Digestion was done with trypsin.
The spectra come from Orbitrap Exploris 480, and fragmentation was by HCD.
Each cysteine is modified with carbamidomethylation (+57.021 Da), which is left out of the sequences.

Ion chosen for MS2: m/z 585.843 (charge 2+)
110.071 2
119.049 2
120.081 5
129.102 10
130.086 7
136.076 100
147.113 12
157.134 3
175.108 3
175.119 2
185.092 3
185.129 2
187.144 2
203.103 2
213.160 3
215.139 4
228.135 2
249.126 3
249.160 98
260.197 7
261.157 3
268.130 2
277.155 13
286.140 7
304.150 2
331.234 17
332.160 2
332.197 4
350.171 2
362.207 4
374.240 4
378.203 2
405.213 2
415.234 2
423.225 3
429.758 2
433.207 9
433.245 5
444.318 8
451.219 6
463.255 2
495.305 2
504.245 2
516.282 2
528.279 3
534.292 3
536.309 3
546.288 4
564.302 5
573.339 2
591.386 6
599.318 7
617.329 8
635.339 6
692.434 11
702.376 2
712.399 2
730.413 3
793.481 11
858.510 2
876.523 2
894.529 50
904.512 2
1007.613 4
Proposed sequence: YITTTFIALK
Match confidence: confident
Mods: none
Chemical formula: C57H91N11O15
Bond coverage: 9 of 9
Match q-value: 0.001
Neutral mass: 1169.671 Da
Order not fixed by the main ion series: none
Fragment ions:
147.113,y1
260.197,y2
331.234,y3
444.318,y4
591.386,y5
692.434,y6
793.481,y7
894.529,y8
1007.613,y9
277.155,b2
378.203,b3
129.102,y1-H2O
130.086,y1-NH3
876.523,y8-H2O
495.305,y9-H2O^2
249.160,a2
157.134,IA-CO internal
175.108,TT-CO internal
185.092,TT-H2O internal
185.129,IA internal
187.144,IT-CO internal
203.103,TT internal
215.139,IT internal
261.157,FI internal
286.140,TTT-H2O internal
304.150,TTT internal
332.160,TTF-H2O internal
332.197,FIA internal
350.171,TTF internal
362.207,TFI internal
433.245,TFIA internal
451.219,TTTF internal
463.255,TTFI internal
120.081,immonium F
136.076,immonium Y